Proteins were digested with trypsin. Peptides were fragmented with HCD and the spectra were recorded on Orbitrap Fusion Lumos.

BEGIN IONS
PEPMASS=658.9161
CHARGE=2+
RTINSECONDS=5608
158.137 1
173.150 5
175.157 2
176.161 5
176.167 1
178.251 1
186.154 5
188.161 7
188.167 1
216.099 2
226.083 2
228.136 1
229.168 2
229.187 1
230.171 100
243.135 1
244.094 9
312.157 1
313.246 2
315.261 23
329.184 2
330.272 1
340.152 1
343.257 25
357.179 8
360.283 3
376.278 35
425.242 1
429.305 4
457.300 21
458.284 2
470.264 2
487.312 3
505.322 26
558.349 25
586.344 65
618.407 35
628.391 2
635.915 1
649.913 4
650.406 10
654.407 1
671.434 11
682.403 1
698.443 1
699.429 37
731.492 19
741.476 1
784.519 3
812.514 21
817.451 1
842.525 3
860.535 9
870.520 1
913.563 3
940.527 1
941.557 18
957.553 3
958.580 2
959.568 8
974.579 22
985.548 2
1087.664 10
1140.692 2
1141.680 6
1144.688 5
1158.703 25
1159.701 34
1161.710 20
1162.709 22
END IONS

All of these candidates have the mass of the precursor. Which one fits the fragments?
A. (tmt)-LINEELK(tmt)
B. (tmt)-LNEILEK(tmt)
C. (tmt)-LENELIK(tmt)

Option: B; peptide: (tmt)-LNEILEK(tmt).

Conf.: 0.98
Peak assignments:
| m/z | ion |
|---|---|
| 216.10 | int. NE-CO |
| 226.08 | int. NE-H2O |
| 230.17 | intact tag |
| 243.14 | int. EI |
| 244.09 | int. NE |
| 315.26 | a1 |
| 343.26 | b1 |
| 357.18 | int. NEI |
| 376.28 | y1 |
| 429.31 | a2 |
| 457.30 | b2 |
| 470.26 | int. NEIL |
| 487.31 | y2-H2O |
| 505.32 | y2 |
| 558.35 | a3 |
| 586.34 | b3 |
| 618.41 | y3 |
| 649.91 | prec-H2O^2 |
| 650.41 | prec-NH3^2 |
| 671.43 | a4 |
| 682.40 | b4-NH3 |
| 699.43 | b4 |
| 731.49 | y4 |
| 784.52 | a5 |
| 812.51 | b5 |
| 842.53 | y5-H2O |
| 860.54 | y5 |
| 913.56 | a6 |
| 941.56 | b6 |
| 957.55 | y6-NH3 |
| 974.58 | y6 |